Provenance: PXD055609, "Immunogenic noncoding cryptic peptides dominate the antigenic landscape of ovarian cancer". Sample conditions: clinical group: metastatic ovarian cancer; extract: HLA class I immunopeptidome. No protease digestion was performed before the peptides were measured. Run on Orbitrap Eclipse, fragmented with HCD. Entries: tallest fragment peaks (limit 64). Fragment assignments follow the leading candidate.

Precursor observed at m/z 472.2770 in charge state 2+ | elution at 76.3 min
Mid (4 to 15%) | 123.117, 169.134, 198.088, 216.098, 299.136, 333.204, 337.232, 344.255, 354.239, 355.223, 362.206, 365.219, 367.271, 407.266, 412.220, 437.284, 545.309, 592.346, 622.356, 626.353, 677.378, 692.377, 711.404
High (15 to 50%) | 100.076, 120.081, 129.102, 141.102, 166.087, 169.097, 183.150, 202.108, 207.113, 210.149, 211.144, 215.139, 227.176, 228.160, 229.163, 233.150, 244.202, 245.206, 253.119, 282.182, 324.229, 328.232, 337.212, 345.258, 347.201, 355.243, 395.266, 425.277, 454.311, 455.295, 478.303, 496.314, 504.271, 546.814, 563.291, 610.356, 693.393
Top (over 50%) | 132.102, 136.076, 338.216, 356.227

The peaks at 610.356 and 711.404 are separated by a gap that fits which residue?
gap=101.048; residue=threonine (T); residue mass=101.048

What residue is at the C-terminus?
Leucine or isoleucine [L/I].

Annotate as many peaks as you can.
[(132.102, "y1"), (233.150, "y2"), (282.182, "b3"), (141.102, "a2"), (169.097, "b2"), (693.393, "b7-H2O"), (395.266, "b4"), (496.314, "b5"), (324.229, "PIL internal"), (478.303, "b5-H2O"), (610.356, "b6"), (425.277, "PILT internal"), (215.139, "y2-H2O"), (367.271, "a4"), (711.404, "b7"), (592.346, "b6-H2O")]

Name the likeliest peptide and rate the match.
APILTNTTL
Reliability: confident

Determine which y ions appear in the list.
y1 and y2.